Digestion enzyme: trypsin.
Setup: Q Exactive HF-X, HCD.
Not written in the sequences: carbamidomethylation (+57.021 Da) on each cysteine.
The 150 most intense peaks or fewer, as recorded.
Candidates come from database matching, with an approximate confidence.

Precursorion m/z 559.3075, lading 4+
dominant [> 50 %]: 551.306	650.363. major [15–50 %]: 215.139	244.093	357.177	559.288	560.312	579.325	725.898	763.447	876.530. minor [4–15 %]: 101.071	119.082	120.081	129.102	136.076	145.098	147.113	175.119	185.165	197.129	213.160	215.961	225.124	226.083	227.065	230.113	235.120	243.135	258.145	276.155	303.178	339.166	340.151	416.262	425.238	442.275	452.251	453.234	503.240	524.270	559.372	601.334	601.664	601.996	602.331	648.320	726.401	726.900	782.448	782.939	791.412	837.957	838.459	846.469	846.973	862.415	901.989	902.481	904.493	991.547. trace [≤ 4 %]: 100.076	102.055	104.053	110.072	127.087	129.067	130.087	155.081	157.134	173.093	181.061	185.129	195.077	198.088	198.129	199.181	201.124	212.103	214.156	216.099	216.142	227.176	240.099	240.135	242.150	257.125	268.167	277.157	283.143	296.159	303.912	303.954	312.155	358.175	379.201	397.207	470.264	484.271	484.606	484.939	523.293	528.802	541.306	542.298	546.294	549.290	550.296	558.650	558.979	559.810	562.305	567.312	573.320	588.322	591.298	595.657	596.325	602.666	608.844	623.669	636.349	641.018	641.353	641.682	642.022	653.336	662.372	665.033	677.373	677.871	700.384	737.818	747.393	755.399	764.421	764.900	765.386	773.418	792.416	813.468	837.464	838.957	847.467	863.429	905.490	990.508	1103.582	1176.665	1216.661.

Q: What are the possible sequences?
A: ELATQQLPHLLKDVGSLDEK - near certain, 99%

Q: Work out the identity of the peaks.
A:
101.071: imm(Q)
102.055: a1
110.072: imm(H)
129.102: y1-H2O
130.087: y1-NH3
147.113: y1
215.139: a2
216.142: a2 13C
225.124: b2-H2O
243.135: b2
258.145: y2-H2O
276.155: y2
277.157: y2 13C
296.159: b3-H2O
397.207: b4-H2O
484.271: y13+++
484.606: y13+++ 13C
484.939: y13+++ 13C2
591.298: y5
608.844: y11++
641.018: y17+++
641.353: y17+++ 13C
641.682: y17+++ 13C2
642.022: y17+++ 13C3
648.320: y6
677.373: y12++
677.871: y12++ 13C
725.898: y13++
726.401: y13++ 13C
726.900: y13++ 13C2
747.393: y7
782.448: y14++
837.464: y15-H2O++
837.957: y15-NH3++
838.459: y15-NH3++ 13C
838.957: y15-NH3++ 13C2
846.469: y15++
846.973: y15++ 13C
847.467: y15++ 13C2
862.415: y8
901.989: y16-NH3++
990.508: y9

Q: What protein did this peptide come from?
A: Protein S100-A13 (S100a13, P97352), residues 40 to 59.

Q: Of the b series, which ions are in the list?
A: b2.

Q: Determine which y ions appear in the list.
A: y1, y2, y5, y6, y7, y8, y9, y11, y12, y13, y14, y15 and y17.